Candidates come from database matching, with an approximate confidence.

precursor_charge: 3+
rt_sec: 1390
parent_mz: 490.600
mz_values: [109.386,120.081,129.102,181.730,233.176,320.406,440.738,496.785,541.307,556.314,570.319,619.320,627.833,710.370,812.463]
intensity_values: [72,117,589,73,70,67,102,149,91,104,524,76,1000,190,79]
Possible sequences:
1. SKDFYSAILNRR 90%
Modifications: none
Molecular formula: C65H104N20O19
Monoisotopic mass: 1468.7787 Da
Matched intensity: 59%
Backbone bonds with an ion: 3 of 11
Source protein: Nitroreductase (CPZ25_017630, A0A4P9CBU8)
Protein positions: 2-13
Taxon: Eubacterium maltosivorans
Order taken from the database: S1-K2, Y5-R12
What each peak is: imm(F) = 120.081 | y(8)^2 = 496.785 | y(9)^2 = 570.319 | y(10)-NH3^2 = 619.320 | y(10)^2 = 627.833 | y(7)-NH3 = 812.463

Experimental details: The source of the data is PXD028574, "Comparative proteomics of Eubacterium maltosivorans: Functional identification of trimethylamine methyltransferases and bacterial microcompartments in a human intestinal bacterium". The sample is from Eubacterium maltosivorans. enzyme=trypsin. The spectra come from Orbitrap Exploris 480, and fragmentation was by HCD.